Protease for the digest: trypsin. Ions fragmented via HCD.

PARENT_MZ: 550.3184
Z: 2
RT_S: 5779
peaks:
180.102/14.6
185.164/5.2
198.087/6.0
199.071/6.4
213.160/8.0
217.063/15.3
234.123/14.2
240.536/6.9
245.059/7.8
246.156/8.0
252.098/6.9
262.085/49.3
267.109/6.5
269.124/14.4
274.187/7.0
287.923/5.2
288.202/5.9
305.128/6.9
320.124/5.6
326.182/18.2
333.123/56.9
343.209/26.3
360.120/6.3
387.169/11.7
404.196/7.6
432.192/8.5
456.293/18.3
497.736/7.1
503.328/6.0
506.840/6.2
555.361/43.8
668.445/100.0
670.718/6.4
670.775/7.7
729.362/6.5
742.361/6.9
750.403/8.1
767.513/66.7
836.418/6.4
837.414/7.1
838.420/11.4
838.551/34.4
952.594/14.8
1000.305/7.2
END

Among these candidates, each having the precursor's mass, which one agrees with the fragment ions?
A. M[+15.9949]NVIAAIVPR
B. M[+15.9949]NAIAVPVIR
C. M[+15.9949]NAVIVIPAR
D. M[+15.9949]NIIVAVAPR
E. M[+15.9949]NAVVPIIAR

It's C: M[+15.9949]NAVIVIPAR.

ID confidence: 99%
Assignments:
  185.164 VI-28 internal
  198.087 b(2)-64
  213.160 VI internal
  245.059 b(2)-17
  246.156 y(2)
  262.085 b(2)
  269.124 b(3)-64
  305.128 a(3)
  326.182 y(3)-17
  333.123 b(3)
  343.209 y(3)
  404.196 a(4)
  432.192 b(4)
  456.293 y(4)
  555.361 y(5)
  668.445 y(6)
  767.513 y(7)
  838.551 y(8)
  952.594 y(9)